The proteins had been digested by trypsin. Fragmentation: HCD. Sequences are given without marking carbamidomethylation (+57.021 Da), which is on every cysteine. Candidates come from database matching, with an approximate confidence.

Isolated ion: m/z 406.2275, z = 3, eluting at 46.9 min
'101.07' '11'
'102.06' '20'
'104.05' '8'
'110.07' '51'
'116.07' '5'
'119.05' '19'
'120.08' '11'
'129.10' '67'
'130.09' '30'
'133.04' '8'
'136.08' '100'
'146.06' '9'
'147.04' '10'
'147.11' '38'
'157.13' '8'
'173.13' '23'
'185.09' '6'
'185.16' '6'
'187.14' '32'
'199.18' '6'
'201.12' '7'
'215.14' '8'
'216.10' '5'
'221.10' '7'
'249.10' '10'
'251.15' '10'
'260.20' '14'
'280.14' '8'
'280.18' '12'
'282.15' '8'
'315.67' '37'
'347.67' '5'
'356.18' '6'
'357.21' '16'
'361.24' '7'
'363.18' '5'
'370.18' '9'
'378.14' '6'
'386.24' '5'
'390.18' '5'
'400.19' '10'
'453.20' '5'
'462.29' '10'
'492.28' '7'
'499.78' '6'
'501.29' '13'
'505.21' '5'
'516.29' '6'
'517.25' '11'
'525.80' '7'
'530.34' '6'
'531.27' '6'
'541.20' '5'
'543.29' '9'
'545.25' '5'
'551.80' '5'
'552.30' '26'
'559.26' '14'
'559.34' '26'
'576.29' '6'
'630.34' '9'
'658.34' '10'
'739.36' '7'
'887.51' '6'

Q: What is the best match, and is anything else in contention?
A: {"ICREVPTTLK": "99%"}

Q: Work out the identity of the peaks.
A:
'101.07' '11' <?>
'102.06' '20' <imm. E>
'104.05' '8' <?>
'110.07' '51' <?>
'116.07' '5' <?>
'119.05' '19' <?>
'120.08' '11' <?>
'129.10' '67' <y1-H2O>
'130.09' '30' <y1-NH3>
'133.04' '8' <imm. C(cam)>
'136.08' '100' <?>
'146.06' '9' <?>
'147.04' '10' <?>
'147.11' '38' <y1>
'157.13' '8' <?>
'173.13' '23' <?>
'185.09' '6' <?>
'185.16' '6' <?>
'187.14' '32' <?>
'199.18' '6' <?>
'201.12' '7' <?>
'215.14' '8' <?>
'216.10' '5' <?>
'221.10' '7' <?>
'249.10' '10' <?>
'251.15' '10' <?>
'260.20' '14' <y2>
'280.14' '8' <b4²⁺>
'280.18' '12' <y5²⁺>
'282.15' '8' <?>
'315.67' '37' <?>
'347.67' '5' <?>
'356.18' '6' <?>
'357.21' '16' <?>
'361.24' '7' <y3>
'363.18' '5' <?>
'370.18' '9' <?>
'378.14' '6' <?>
'386.24' '5' <?>
'390.18' '5' <?>
'400.19' '10' <?>
'453.20' '5' <?>
'462.29' '10' <y4>
'492.28' '7' <?>
'499.78' '6' <?>
'501.29' '13' <?>
'505.21' '5' <?>
'516.29' '6' <?>
'517.25' '11' <?>
'525.80' '7' <?>
'530.34' '6' <?>
'531.27' '6' <a4>
'541.20' '5' <?>
'543.29' '9' <y9-H2O²⁺>
'545.25' '5' <internal CREV>
'551.80' '5' <?>
'552.30' '26' <y9²⁺>
'559.26' '14' <b4>
'559.34' '26' <y5>
'576.29' '6' <?>
'630.34' '9' <a5>
'658.34' '10' <b5>
'739.36' '7' <?>
'887.51' '6' <?>